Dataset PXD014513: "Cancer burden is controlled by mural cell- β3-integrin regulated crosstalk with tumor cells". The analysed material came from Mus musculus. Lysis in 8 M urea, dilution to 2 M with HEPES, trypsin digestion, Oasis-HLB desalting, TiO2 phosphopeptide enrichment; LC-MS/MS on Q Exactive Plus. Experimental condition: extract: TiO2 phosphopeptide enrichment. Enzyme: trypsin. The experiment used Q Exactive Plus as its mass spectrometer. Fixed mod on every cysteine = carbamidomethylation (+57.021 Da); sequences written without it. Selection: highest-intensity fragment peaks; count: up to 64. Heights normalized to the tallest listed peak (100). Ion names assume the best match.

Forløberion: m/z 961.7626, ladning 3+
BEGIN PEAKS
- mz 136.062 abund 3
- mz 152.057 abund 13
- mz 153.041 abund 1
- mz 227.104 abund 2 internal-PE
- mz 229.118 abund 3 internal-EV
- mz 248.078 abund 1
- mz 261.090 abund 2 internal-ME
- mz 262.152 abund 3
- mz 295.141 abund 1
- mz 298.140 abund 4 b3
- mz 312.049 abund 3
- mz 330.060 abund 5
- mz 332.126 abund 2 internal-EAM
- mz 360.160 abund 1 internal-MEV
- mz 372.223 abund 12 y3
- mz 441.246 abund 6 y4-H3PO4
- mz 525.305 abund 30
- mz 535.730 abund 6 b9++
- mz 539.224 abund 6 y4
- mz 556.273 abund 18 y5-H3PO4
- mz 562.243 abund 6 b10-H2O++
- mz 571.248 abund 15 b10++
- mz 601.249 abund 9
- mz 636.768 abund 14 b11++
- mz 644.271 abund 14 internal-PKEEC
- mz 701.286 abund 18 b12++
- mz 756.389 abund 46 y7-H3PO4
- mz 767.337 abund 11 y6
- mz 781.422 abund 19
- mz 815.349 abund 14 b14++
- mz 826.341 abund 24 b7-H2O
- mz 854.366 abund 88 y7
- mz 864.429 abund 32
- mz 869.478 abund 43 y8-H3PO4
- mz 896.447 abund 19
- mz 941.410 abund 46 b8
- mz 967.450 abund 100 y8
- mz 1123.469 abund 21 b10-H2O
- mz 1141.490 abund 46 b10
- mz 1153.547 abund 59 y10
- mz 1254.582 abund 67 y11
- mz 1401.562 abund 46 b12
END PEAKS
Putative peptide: EAPKEECPEAMEVETSVISIDS(ph)PQK
Estimated confidence: confident
Elemental formula: C117H192N29O49PS2
Theoretical neutral mass: 2882.2603 Da
Precursor neutral mass: 2882.266 Da
Stretches of unproven order: E1-P3, K4-P8, V13-E14, S16-V17, I20-D21, P23-K25